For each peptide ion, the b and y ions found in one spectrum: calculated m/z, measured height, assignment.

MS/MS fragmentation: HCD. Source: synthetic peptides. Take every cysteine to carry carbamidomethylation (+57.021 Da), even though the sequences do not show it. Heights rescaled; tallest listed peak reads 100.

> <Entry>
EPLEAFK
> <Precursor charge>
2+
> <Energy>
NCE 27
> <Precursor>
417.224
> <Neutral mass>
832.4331
147.113 / 47.0 y1+
294.181 / 82.0 y2+
304.176 / 13.0 y5++
352.703 / 24.0 y6++
365.218 / 100.0 y3+
494.261 / 93.0 y4+
607.345 / 88.0 y5+
704.398 / 3.0 y6+

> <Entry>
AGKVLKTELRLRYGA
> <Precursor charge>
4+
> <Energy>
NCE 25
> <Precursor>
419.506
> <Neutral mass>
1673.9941
299.208 / 2.3 b6++
356.229 / 7.0 b4+
360.205 / 4.7 y9+++
424.759 / 27.9 y7++
469.313 / 7.0 b5+
473.621 / 7.0 y12+++
489.280 / 11.6 y8++
516.319 / 14.0 y13+++
529.323 / 7.0 b14+++
535.326 / 100.0 y14+++
539.804 / 58.2 y9++
603.851 / 18.6 y10++
660.393 / 16.3 y11++
709.928 / 16.3 y12++

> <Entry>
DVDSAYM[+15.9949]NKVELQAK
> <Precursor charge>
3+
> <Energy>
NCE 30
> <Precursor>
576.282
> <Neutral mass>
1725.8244
147.113 / 5.0 y1+
215.103 / 27.0 b2+
218.150 / 12.0 y2+
330.130 / 6.0 b3+
346.208 / 4.0 y3+
459.293 / 7.0 y4+
465.274 / 1.0 y8++
538.792 / 7.0 y9++
588.335 / 16.0 y5+
620.324 / 20.0 y10++
655.842 / 17.0 y11++
687.404 / 9.0 y6+
699.358 / 30.0 y12++
756.872 / 100.0 y13++
815.499 / 3.0 y7+
929.541 / 8.0 y8+
1076.577 / 5.0 y9+
1239.640 / 2.0 y10+

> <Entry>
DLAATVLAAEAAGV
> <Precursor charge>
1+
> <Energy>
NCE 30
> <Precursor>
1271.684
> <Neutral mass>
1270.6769
300.155 / 61.0 b3+
371.193 / 61.0 b4+
472.240 / 41.5 b5+
571.309 / 97.6 b6+
684.393 / 100.0 b7+
755.430 / 87.8 b8+
826.467 / 68.3 b9+
955.509 / 68.3 b10+

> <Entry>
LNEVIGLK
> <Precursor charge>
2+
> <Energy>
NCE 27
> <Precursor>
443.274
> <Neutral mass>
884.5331
147.113 / 13.0 y1+
228.134 / 37.0 b2+
260.197 / 5.0 y2+
317.218 / 42.0 y3+
357.177 / 12.0 b3+
386.732 / 3.0 y7++
430.302 / 61.0 y4+
456.245 / 5.0 b4+
529.371 / 31.0 y5+
626.351 / 2.0 b6+
658.413 / 90.0 y6+
772.456 / 100.0 y7+

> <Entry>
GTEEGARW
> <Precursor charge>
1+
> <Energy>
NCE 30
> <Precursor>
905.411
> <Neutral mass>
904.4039
361.198 / 15.0 y2+
489.257 / 100.0 y4+
545.220 / 12.0 b6+
618.299 / 73.0 y5+
701.321 / 55.0 b7+

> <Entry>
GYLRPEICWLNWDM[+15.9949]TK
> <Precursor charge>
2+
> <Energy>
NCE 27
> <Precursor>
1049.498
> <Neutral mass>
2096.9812
395.196 / 100.0 y3+
490.277 / 66.7 b4+
510.223 / 66.7 y4+
810.345 / 33.3 y6+
829.457 / 33.3 b7+
989.487 / 33.3 b8+
1175.567 / 66.7 b9+
1288.651 / 100.0 b10+
1402.694 / 66.7 b11+
1588.773 / 66.7 b12+
1703.800 / 66.7 b13+

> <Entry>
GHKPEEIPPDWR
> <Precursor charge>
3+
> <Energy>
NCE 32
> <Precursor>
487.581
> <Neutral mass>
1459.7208
175.119 / 9.0 y1+
195.088 / 25.0 b2+
275.143 / 2.0 b5++
287.143 / 9.0 y4++
323.183 / 11.0 b3+
335.669 / 77.0 y5++
339.664 / 9.0 b6++
361.198 / 100.0 y2+
396.206 / 9.0 b7++
420.235 / 3.0 b4+
444.732 / 3.0 b8++
476.225 / 8.0 y3+
549.278 / 3.0 b5+
573.278 / 55.0 y4+
670.331 / 84.0 y5+
678.321 / 20.0 b6+
783.415 / 2.0 y6+
791.405 / 15.0 b7+

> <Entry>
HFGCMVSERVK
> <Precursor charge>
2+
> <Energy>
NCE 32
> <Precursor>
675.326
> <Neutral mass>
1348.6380
147.113 / 7.0 y1+
246.181 / 1.0 y2+
285.135 / 81.0 b2+
342.156 / 4.0 b3+
402.282 / 7.0 y3+
502.187 / 5.0 b4+
504.752 / 2.0 y8++
531.325 / 2.0 y4+
533.263 / 3.0 y9++
552.739 / 11.0 b9++
602.273 / 6.0 b10++
606.797 / 21.0 y10++
618.357 / 14.0 y5+
633.227 / 3.0 b5+
717.425 / 10.0 y6+
732.296 / 3.0 b6+
848.466 / 10.0 y7+
1008.497 / 10.0 y8+
1065.518 / 100.0 y9+
1212.586 / 52.0 y10+

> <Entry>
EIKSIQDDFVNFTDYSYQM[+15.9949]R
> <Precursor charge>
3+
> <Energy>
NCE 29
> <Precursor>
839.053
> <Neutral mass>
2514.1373
175.119 / 13.0 y1+
322.154 / 8.0 y2+
432.189 / 11.0 y6++
450.213 / 26.0 y3+
465.232 / 7.0 b8++
538.767 / 8.0 b9++
571.345 / 6.0 b5+
613.276 / 40.0 y4+
645.322 / 10.0 b11++
699.404 / 9.0 b6+
700.308 / 73.0 y5+
863.372 / 65.0 y6+
929.457 / 38.0 b8+
978.399 / 82.0 y7+
1076.526 / 54.0 b9+
1079.446 / 100.0 y8+
1175.594 / 24.0 b10+
1226.515 / 36.0 y9+
1289.637 / 25.0 b11+
1340.558 / 46.0 y10+